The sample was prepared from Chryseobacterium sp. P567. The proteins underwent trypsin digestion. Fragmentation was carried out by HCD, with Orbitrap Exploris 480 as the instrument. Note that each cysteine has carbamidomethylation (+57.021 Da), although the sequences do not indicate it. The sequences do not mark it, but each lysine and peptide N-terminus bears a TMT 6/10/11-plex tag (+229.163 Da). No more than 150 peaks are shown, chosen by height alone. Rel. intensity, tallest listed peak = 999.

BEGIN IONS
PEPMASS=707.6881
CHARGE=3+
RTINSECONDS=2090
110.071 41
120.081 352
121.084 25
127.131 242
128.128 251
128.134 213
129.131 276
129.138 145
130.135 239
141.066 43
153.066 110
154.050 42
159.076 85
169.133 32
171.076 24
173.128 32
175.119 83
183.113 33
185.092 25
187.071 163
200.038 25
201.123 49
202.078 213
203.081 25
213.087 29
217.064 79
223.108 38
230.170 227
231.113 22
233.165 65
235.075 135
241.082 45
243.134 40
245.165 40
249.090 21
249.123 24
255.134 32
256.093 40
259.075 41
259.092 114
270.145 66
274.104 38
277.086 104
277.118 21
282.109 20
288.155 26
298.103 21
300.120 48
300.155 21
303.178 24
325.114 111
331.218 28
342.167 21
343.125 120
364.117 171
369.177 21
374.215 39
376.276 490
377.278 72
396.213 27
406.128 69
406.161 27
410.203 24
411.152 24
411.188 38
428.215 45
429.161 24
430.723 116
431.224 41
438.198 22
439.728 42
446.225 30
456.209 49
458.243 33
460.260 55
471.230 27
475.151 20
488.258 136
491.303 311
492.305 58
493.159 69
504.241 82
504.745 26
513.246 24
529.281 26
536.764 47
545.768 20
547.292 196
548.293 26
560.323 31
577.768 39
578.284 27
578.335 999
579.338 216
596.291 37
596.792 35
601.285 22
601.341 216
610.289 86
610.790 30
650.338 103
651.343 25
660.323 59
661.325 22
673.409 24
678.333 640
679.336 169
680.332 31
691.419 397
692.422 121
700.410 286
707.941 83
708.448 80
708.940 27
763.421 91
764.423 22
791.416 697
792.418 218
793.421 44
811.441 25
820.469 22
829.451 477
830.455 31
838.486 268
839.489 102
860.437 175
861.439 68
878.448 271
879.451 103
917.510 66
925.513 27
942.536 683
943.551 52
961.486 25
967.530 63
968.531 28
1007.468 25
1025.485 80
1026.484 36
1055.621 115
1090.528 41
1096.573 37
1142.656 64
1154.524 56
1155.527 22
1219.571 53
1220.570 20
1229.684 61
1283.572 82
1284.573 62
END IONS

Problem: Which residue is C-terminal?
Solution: Lysine, symbol K.

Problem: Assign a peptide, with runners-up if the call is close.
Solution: TESMISM(ox)EEFLSDK
Reliability: 99%

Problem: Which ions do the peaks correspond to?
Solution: y1 (376.276); y2 (491.303); y3 (578.335); y4 (691.419); y5 (838.486); y6 (967.530); y7 (1096.573); b1 (331.218); b2 (460.260); b3 (547.292); b4 (678.333); b5 (791.416); b6 (878.448); b7 (1025.485); b8 (1154.524); b9 (1283.572); y3-H2O (560.323); y4-H2O (673.409); y5-H2O (820.469); b3-H2O (529.281); b4-H2O (660.323); b6-H2O (860.437); b7-CH4SO (961.486); b7-H2O (1007.468); b8-CH4SO (1090.528); b9-CH4SO (1219.571); a4 (650.338); a5 (763.421); internal IS-CO (173.128); internal IS-H2O (183.113); internal IS (201.123); internal SM(ox)-H2O (217.064); internal SM(ox) (235.075); internal EE-H2O (241.082); internal M(ox)E-CO (249.090); internal EF-CO (249.123); internal M(ox)E-H2O (259.075); internal EE (259.092); internal M(ox)E (277.086); internal EF (277.118); internal SM(ox)E (364.117); internal M(ox)EE (406.128); internal EEF (406.161); internal SM(ox)EE (493.159); immonium F (120.081); tag ion (230.170); reporter ion (127.131); reporter ion (128.128); reporter ion (128.134); reporter ion (129.131); reporter ion (129.138); reporter ion (130.135); immonium F M+1 (121.084); y1 M+1 (377.278); y2 M+1 (492.305); b3 M+1 (548.293); y3 M+1 (579.338); a4 M+1 (651.343); b4-H2O M+1 (661.325); b4 M+1 (679.336); y4 M+1 (692.422); a5 M+1 (764.423); b5 M+1 (792.418); b5 M+2 (793.421); y5 M+1 (839.489); b6-H2O M+1 (861.439); b6 M+1 (879.451); y6 M+1 (968.531); b7 M+1 (1026.484); b8 M+1 (1155.527); b9-CH4SO M+1 (1220.570); b9 M+1 (1284.573)

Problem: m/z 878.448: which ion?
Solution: m/z 878.448 = b6; the first 6 residues (TESMIS), charge 1+.

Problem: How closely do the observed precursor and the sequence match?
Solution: Taking 707.6880 as the calculated m/z, the error equals +0.1 ppm.

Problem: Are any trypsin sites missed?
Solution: None were missed.

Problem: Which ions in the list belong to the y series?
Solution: y1, y2, y3, y4, y5, y6 and y7.